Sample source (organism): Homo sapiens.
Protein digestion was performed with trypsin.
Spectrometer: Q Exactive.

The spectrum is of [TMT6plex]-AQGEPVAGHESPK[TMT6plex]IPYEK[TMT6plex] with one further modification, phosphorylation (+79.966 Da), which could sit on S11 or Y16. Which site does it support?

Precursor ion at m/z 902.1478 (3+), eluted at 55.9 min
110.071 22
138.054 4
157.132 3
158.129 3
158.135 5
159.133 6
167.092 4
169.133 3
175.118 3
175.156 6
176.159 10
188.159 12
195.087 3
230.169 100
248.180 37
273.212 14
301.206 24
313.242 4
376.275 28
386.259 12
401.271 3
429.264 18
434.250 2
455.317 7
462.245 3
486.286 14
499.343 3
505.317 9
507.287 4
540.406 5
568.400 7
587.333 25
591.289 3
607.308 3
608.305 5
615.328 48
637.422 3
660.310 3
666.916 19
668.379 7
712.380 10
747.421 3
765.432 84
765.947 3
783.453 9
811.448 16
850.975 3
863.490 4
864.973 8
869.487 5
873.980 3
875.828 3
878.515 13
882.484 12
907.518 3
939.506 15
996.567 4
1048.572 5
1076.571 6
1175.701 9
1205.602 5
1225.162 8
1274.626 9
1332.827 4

y7^2 at 666.916, y4 at 765.432 and y5 at 878.515 can be matched with the modification on S11, but not with it on Y16. The modification is located at S11, i.e. [TMT6plex]-AQGEPVAGHES[Phospho]PK[TMT6plex]IPYEK[TMT6plex].

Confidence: confident, 99%
Annotation: 110.071 -> Imm-H; 167.092 -> int(GH-28); 195.087 -> int(GH); 230.169 -> intact tag; 273.212 -> a1; 301.206 -> b1; 376.275 -> y1; 401.271 -> a2; 429.264 -> b2; 455.317 -> int(PK[TMT6plex]); 462.245 -> int(PVAGH); 486.286 -> b3; 505.317 -> y2; 568.400 -> int(PK[TMT6plex]I); 587.333 -> a4; 591.289 -> int(PVAGHE); 615.328 -> b4; 666.916 -> y7^2; 668.379 -> y3; 712.380 -> b5; 747.421 -> y4-18; 765.432 -> y4; 765.947 -> y9-98^2; 783.453 -> a6; 811.448 -> b6; 864.973 -> b13-98^2; 869.487 -> precursor-98^3; 878.515 -> y5; 882.484 -> b7; 939.506 -> b8; 996.567 -> y14-98^2; 1048.572 -> a9; 1076.571 -> b9; 1205.602 -> b10; 1274.626 -> b11-98; 1332.827 -> y7